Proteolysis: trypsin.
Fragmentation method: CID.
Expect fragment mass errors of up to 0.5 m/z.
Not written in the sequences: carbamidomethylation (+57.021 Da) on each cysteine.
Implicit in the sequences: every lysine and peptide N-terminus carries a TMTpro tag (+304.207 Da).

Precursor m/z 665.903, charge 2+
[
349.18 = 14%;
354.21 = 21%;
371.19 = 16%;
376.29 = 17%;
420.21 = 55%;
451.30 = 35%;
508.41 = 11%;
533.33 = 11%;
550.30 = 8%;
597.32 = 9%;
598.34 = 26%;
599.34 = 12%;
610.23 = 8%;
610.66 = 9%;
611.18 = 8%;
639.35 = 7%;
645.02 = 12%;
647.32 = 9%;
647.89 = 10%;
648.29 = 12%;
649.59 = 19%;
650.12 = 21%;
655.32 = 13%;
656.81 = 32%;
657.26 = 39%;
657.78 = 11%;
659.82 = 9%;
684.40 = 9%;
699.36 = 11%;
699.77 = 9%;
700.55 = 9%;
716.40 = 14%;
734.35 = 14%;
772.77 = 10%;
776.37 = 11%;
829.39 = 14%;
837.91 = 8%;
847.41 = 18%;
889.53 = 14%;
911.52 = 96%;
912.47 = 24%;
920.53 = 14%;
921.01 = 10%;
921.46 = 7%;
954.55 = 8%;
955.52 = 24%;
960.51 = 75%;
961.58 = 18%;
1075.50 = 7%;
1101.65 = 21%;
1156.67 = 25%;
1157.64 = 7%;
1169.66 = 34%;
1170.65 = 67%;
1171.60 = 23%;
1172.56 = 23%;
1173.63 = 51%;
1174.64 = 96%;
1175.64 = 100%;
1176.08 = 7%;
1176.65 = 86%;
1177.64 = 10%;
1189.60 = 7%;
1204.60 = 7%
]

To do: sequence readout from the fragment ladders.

From precursor m/z 665.903 and charge 2+, the neutral mass comes to 1329.791 Da.

y fragments, read from the C-terminus, starting with one water and one proton (19.018):
y 371.19: +352.17 = an unread stretch
y 597.32: +226.13 = perhaps E + P, or L/I + L/I (order unknown)
y 684.40: +87.08 = S
y 911.52: +227.12 = perhaps A + R, or L/I + N, or Q + V (order unknown)
Interval from the last y ion to the full peptide (MH+): 419.28 = D with the terminal +304.21

b ions in order from the N-terminus, measured from a proton (1.007):
b1 420.21: +419.20 = D with the terminal +304.21
b2 533.33: +113.12 = L/I
b3 647.32: +113.99 = N
b4 734.35: +87.03 = S
b5 847.41: +113.06 = L/I
b6 960.51: +113.10 = L/I
b8 1156.67: +196.16 = perhaps P + V (order unknown)
Subtracting water and the last b ion from MH+: 156.12 = R

Together the steps give DLNSLL[196.16]R, with each open stretch written as its mass. Any L could be I.

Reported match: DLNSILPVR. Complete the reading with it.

PV accounts for the 196.16 gap (calc. 196.121).
The peptide's calculated mass is 1329.794 Da.

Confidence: secure
Fragment annotation: 371.19 is y3+ | 597.32 is y5+ | 684.40 is y6+ | 911.52 is y8+ | 420.21 is b1+ | 533.33 is b2+ | 647.32 is b3+ | 734.35 is b4+ | 847.41 is b5+ | 960.51 is b6+ | 1156.67 is b8+ | 354.21 is y3-NH3+ | 716.40 is b4-H2O+ | 829.39 is b5-H2O+ | 657.26 is prec-H2O++ | 912.47 is y8+ iso1 | 961.58 is b6+ iso1 | 1157.64 is b8+ iso1